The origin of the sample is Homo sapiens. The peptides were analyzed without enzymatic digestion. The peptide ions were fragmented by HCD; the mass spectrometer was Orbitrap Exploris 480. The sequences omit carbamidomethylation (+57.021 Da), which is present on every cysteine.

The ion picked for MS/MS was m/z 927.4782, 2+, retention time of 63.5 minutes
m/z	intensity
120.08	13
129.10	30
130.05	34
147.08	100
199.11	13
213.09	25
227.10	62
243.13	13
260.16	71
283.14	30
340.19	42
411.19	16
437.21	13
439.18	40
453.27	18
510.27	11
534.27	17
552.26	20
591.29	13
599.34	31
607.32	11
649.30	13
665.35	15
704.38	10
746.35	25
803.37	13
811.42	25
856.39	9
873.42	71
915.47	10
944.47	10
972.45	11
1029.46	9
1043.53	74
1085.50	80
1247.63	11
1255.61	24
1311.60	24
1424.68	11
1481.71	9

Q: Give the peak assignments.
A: y1-17 = 130.05; y1 = 147.08; internal-PE-28 = 199.11; internal-PD = 213.09; internal-PE = 227.10; y2-17 = 243.13; y2 = 260.16; internal-PGQ = 283.14; internal-PGQGP = 437.21; internal-PDPE = 439.18; internal-PELL = 453.27; b6 = 510.27; internal-PGQGPP = 534.27; y5 = 599.34; b7 = 607.32; b8 = 704.38; y7 = 811.42; b11 = 915.47; b12 = 1043.53; y12 = 1247.63; b14 = 1255.61; b16 = 1481.71

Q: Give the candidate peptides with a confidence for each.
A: AVPGQGPPPGGQPDPELLQ
Confidence: 99%

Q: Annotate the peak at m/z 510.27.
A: The signal at m/z 510.27 is annotated b6: the first 6 residues (AVPGQG), charge 1+.